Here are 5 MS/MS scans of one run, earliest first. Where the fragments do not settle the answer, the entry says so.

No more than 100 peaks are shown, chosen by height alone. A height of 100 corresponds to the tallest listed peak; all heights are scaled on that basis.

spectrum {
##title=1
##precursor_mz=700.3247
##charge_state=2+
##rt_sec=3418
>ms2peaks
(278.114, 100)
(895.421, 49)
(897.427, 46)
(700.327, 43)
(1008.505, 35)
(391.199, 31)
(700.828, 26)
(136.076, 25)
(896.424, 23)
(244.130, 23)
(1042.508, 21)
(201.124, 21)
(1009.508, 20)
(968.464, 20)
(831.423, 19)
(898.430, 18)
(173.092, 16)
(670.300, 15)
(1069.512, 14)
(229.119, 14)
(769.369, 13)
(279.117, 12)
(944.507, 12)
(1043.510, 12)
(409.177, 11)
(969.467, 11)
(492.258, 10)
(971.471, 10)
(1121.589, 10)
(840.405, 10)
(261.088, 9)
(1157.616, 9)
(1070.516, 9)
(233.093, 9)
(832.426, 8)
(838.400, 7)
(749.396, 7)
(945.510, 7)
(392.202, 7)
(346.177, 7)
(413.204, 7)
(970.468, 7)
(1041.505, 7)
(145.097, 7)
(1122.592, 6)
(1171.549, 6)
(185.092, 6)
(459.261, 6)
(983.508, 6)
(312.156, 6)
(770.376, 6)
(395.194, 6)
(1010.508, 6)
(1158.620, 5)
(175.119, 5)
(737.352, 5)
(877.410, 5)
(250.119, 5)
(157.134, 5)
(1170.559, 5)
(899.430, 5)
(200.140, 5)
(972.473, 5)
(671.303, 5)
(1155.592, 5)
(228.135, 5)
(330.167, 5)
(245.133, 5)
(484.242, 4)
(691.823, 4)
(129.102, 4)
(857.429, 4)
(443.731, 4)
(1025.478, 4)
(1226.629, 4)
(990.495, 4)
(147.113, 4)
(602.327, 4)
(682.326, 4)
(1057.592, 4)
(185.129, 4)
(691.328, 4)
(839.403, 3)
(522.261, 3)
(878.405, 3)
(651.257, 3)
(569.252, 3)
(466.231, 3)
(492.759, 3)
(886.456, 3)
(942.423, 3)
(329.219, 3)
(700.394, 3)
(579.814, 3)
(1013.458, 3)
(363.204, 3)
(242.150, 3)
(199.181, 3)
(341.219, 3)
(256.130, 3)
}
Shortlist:
#1 DLGTADSGPYFEK (70%)
#2 DLTGADSGPYFEK (20%)
The order of two neighbouring residues is in doubt.
Precursor neutral mass: 1398.635 Da
Labelled peaks under the best match:
- 147.113: y1
- 942.423: y8
- 1013.458: y9
- 229.119: b2
- 129.102: y1-H2O
- 201.124: a2
- 700.327: p²⁺
- 136.076: imm(Y)
- 700.828: p²⁺ iso1

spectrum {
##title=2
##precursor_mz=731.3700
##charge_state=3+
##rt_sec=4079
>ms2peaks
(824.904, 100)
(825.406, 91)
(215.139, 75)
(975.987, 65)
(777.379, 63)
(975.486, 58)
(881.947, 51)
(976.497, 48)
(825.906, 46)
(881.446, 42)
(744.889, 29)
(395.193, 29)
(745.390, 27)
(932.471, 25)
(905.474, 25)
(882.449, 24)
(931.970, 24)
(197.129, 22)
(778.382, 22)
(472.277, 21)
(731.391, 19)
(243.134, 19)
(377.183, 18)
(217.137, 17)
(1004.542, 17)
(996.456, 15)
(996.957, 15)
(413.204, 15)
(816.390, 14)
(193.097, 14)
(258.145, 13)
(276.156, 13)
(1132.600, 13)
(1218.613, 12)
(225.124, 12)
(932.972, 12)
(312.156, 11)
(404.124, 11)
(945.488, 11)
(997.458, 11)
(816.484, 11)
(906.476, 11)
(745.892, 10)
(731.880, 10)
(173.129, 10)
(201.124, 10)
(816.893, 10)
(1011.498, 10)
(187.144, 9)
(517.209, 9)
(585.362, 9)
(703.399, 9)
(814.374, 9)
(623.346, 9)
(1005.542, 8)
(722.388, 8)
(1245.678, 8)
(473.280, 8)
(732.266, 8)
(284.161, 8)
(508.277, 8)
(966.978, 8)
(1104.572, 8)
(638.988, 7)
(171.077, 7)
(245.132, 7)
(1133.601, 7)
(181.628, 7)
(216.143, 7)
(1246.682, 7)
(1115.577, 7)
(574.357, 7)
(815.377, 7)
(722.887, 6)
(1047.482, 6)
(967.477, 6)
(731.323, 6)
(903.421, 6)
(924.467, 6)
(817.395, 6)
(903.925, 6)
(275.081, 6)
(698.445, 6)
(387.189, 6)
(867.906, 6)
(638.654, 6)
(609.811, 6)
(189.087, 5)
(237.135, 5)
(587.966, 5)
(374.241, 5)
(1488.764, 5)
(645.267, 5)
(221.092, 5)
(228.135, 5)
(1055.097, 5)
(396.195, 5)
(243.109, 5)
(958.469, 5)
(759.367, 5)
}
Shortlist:
#1 ELSTLC[Carbamidomethyl]NELQVKPFQEEK (99%)
Error: +2.3 ppm
Protein match: Protein regulator of cytokinesis 1 isoform X1 (Prc1, A0A9J7FMG0)
Position in protein: 75-92
Precursor neutral mass: 2191.088 Da
Stretches of unproven order: E1-L2, N7-E8, P13-E16, E17-K18
Labelled peaks:
- 276.156: y2
- 777.379: y6
- 905.474: y7
- 1004.542: y8
- 1132.600: y9
- 1245.678: y10
- 623.346: y10²⁺
- 1488.764: y12
- 744.889: y12²⁺
- 824.904: y13²⁺
- 881.446: y14²⁺
- 931.970: y15²⁺
- 975.486: y16²⁺
- 243.134: b2
- 258.145: y2-H2O
- 387.189: y3-H2O
- 759.367: y6-H2O
- 1115.577: y9-NH3
- 816.390: y13-NH3²⁺
- 966.978: y16-NH3²⁺
- 225.124: b2-H2O
- 312.156: b3-H2O
- 413.204: b4-H2O
- 215.139: a2
- 171.077: int. ST-H2O
- 173.129: int. LS-CO
- 189.087: int. ST
- 201.124: int. LS
- 228.135: int. QV
- 275.081: int. C[Carbamidomethyl]N
- 404.124: int. C[Carbamidomethyl]NE
- 517.209: int. LC[Carbamidomethyl]NE
- 216.143: a2 iso1
- 745.390: y12²⁺ iso1
- 745.892: y12²⁺ iso2
- 778.382: y6 iso1
- 816.893: y13-NH3²⁺ iso1
- 817.395: y13-NH3²⁺ iso2
- 825.406: y13²⁺ iso1
- 825.906: y13²⁺ iso2
- 881.947: y14²⁺ iso1
- 882.449: y14²⁺ iso2
- 906.476: y7 iso1
- 932.471: y15²⁺ iso1
- 932.972: y15²⁺ iso2
- 967.477: y16-NH3²⁺ iso1
- 975.987: y16²⁺ iso1
- 976.497: y16²⁺ iso2
- 1005.542: y8 iso1
- 1133.601: y9 iso1
- 1246.682: y10 iso1

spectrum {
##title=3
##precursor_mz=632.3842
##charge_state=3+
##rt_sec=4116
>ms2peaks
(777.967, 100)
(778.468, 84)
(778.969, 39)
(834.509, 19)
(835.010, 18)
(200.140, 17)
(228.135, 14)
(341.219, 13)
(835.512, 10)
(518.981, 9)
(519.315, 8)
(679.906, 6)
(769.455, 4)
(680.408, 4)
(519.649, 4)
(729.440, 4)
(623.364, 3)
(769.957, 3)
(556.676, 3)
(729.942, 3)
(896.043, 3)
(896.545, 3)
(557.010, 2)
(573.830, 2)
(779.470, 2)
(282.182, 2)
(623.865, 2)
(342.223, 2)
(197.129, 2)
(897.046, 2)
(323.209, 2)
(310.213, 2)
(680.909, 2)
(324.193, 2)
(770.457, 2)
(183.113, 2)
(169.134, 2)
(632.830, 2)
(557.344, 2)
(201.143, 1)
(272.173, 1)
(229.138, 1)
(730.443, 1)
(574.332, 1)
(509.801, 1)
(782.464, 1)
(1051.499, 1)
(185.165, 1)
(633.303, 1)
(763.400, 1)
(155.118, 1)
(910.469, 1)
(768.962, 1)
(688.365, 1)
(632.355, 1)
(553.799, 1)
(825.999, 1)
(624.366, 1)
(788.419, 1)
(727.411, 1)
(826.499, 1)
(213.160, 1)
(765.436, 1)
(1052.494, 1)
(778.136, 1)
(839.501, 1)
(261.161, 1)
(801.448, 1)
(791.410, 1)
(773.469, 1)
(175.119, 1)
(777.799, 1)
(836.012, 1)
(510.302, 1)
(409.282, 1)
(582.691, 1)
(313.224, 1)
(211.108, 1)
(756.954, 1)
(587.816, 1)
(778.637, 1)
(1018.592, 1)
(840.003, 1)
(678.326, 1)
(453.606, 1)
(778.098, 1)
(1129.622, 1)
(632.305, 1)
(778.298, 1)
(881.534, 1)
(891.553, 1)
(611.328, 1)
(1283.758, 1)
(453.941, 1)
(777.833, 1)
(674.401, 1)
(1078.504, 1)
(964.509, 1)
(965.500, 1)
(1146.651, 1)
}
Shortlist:
#1 NLLPVLVQHVSGPLRPR (99%)
Error: +2.3 ppm
Precursor neutral mass: 1894.131 Da
Stretches of unproven order: N1-L2, S11-R15
Labelled peaks:
- 175.119: y1
- 272.173: y2
- 782.464: y7
- 881.534: y8
- 1018.592: y9
- 509.801: y9²⁺
- 1146.651: y10
- 573.830: y10²⁺
- 623.364: y11²⁺
- 679.906: y12²⁺
- 729.440: y13²⁺
- 777.967: y14²⁺
- 518.981: y14³⁺
- 834.509: y15²⁺
- 556.676: y15³⁺
- 228.135: b2
- 341.219: b3
- 765.436: y7-NH3
- 1129.622: y10-NH3
- 768.962: y14-H2O²⁺
- 769.455: y14-NH3²⁺
- 825.999: y15-NH3²⁺
- 211.108: b2-NH3
- 323.209: b3-H2O
- 324.193: b3-NH3
- 200.140: a2
- 313.224: a3
- 169.134: int. PV-CO
- 185.165: int. VL-CO
- 197.129: int. PV
- 213.160: int. VL
- 310.213: int. LPV
- 409.282: int. PVLV
- 674.401: int. PVLVQH
- 201.143: a2 iso1
- 229.138: b2 iso1
- 342.223: b3 iso1
- 510.302: y9²⁺ iso1
- 519.315: y14³⁺ iso1
- 519.649: y14³⁺ iso2
- 557.010: y15³⁺ iso1
- 557.344: y15³⁺ iso2
- 574.332: y10²⁺ iso1
- 623.865: y11²⁺ iso1
- 624.366: y11²⁺ iso2
- 680.408: y12²⁺ iso1
- 680.909: y12²⁺ iso2
- 729.942: y13²⁺ iso1
- 730.443: y13²⁺ iso2
- 769.957: y14-NH3²⁺ iso1
- 770.457: y14-NH3²⁺ iso2
- 826.499: y15-NH3²⁺ iso1
- 835.010: y15²⁺ iso1
- 835.512: y15²⁺ iso2
- 836.012: y15²⁺ iso3

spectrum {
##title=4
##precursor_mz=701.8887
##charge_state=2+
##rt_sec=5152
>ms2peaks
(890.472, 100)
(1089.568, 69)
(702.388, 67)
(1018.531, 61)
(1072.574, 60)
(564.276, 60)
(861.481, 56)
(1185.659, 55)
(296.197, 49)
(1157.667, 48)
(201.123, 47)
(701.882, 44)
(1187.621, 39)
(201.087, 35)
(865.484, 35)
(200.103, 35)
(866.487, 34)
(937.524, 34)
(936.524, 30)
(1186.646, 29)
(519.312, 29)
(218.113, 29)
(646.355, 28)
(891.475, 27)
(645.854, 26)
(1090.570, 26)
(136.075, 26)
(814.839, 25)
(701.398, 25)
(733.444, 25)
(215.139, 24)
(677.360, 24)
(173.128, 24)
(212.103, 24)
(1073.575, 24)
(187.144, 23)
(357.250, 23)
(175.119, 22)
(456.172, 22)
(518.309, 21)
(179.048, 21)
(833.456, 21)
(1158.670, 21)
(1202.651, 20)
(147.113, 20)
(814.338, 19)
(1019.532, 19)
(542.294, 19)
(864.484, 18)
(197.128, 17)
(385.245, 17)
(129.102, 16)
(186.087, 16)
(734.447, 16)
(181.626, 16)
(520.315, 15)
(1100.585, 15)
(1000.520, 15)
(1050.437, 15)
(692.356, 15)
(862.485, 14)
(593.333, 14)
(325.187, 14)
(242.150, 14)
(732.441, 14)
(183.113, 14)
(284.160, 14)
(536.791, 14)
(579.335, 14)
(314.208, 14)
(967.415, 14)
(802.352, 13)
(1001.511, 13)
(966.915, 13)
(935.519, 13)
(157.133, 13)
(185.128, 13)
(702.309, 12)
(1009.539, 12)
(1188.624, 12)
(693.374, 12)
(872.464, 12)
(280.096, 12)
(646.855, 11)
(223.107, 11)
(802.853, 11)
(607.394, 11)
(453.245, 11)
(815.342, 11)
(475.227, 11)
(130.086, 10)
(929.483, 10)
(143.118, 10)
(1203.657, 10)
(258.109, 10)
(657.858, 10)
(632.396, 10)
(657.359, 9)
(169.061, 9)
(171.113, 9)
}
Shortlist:
#1 SLLNNSKLEQTR (90%)
Error: +3.7 ppm
Precursor neutral mass: 1401.763 Da
Stretches of unproven order: S1-L2, S6-K7, L8-T11
Labelled peaks:
- 175.119: y1
- 646.355: y5
- 861.481: y7
- 1089.568: y9
- 1202.651: y10
- 201.123: b2
- 314.208: b3
- 542.294: b5
- 183.113: b2-H2O
- 296.197: b3-H2O
- 173.128: a2
- 693.374: p-NH3²⁺
- 862.485: y7 iso1
- 1090.570: y9 iso1
- 1203.657: y10 iso1

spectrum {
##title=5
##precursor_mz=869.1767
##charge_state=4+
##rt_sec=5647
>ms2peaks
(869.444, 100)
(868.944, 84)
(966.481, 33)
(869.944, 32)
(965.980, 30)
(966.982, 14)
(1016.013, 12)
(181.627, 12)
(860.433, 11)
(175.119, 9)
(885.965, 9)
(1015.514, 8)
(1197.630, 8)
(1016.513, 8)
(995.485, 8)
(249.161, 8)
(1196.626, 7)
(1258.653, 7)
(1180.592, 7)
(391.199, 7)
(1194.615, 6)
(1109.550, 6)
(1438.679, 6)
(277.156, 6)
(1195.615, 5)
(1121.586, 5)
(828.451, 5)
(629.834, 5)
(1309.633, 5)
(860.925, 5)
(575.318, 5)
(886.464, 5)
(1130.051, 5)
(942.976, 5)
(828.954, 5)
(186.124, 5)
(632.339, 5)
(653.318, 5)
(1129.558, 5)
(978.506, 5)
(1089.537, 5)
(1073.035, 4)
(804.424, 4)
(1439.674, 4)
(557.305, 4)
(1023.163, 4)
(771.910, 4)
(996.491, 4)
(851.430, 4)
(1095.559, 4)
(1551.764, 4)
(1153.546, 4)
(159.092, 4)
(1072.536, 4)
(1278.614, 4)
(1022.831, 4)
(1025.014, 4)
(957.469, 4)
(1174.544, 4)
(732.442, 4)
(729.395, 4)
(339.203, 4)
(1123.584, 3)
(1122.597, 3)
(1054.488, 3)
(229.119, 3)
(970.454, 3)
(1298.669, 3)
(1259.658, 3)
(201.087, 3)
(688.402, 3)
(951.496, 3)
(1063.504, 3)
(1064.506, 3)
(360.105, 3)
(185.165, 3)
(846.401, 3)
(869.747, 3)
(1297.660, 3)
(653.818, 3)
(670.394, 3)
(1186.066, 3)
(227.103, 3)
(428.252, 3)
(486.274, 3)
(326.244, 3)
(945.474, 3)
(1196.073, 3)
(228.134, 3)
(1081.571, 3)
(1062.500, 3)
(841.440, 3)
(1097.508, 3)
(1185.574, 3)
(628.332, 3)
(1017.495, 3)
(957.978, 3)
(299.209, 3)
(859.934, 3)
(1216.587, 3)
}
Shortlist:
#1 YLNPLQTDAAENNVC[Carbamidomethyl]DINAVHGLFATGTIEGR (99%)
Error: +2.8 ppm
Protein match: Nucleolar protein 10 (Nol10, G3HB02)
Position in protein: 168-199
Precursor neutral mass: 3472.678 Da
Stretches of unproven order: Y1-L2, P4-Q6, T7-D8, A9-E11, N18-V20, H21-L23, A25-T26, T28-G31
Labelled peaks:
- 175.119: y1
- 575.318: y5
- 632.339: y6
- 804.424: y8
- 951.496: y9
- 1258.653: y12
- 629.834: y12²⁺
- 771.910: y15²⁺
- 828.451: y16²⁺
- 885.965: y17²⁺
- 965.980: y18²⁺
- 1015.514: y19²⁺
- 1072.536: y20²⁺
- 1129.558: y21²⁺
- 277.156: b2
- 391.199: b3
- 729.395: b6
- 945.474: b8
- 1216.587: b11
- 557.305: y5-H2O
- 957.469: y18-NH3²⁺
- 1185.574: y22-NH3²⁺
- 249.161: a2
- 339.203: int. PLQ
- 828.954: y16²⁺ iso1
- 886.464: y17²⁺ iso1
- 957.978: y18-NH3²⁺ iso1
- 966.481: y18²⁺ iso1
- 966.982: y18²⁺ iso2
- 1016.013: y19²⁺ iso1
- 1016.513: y19²⁺ iso2
- 1073.035: y20²⁺ iso1
- 1130.051: y21²⁺ iso1
- 1186.066: y22-NH3²⁺ iso1
- 1259.658: y12 iso1

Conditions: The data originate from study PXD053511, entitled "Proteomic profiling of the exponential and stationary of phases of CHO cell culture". The sample derives from Cricetulus griseus. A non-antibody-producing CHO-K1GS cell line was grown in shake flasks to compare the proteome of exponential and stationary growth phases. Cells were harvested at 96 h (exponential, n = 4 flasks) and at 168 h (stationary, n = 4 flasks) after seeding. Cells treated briefly with cycloheximide, pelleted, RIPA lysis with sonication, semi-automated SP3 tryptic digestion; nano-LC C18 (50 cm PepMap) 140 min gradient, Orbitrap Eclipse positive-mode DDA with HCD, Orbitrap MS2. The sample: strain: CHO-K1GS (non-antibody producing); material: cell pellet; medium: CD FortiCHO with 4 mM L-glutamine; treatment: cycloheximide before harvest; dose: 100 µg/ml for 5 min; time: 96 h (exponential phase). The sample was digested using trypsin. Acquisition details: instrument Orbitrap Eclipse, fragmentation HCD.